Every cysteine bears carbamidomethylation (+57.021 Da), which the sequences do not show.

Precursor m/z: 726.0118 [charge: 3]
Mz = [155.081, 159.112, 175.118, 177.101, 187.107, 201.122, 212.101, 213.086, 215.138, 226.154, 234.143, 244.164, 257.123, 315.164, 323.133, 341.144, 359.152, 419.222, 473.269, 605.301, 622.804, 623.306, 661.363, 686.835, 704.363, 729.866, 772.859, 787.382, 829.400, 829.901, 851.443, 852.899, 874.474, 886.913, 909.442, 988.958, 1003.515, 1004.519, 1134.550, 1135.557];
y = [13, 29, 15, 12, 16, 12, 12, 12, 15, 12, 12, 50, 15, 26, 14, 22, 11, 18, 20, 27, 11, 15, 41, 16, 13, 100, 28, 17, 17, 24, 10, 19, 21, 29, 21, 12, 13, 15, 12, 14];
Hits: {"ETQLMDPSLRPEDAAAFER": "high, 90%"}
Mods: none
Elemental formula: C92H146N26O33S
Precursor error: -6.0 ppm
Cleavages seen: 5 of 18
Protein match: Protein RRP5 homolog (PDCD11, A0A671UAU2)
Taxon: Sparus aurata
Labelled peaks: y(1) = 175.118, b(2)-H2O = 213.086, b(3)-H2O = 341.144, b(3) = 359.152, y(13)++ = 729.866, y(14)++ = 787.382, y(15)++ = 852.899, y(16)++ = 909.442
Likely co-fragmented peptide: SVQMEGLVWGQSK [z=2] - b(2) = 187.107, y(2) = 234.143, b(3) = 315.164, y(4) = 419.222, y(5) = 605.301, y(8) = 874.474, y(9) = 1003.515, y(10) = 1134.550

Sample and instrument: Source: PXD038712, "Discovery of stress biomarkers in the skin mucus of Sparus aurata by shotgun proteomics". Sample: Sparus aurata. The sample: material: skin mucus; treatment: hypoxia. Digestion enzyme: trypsin. Instrument: Q Exactive.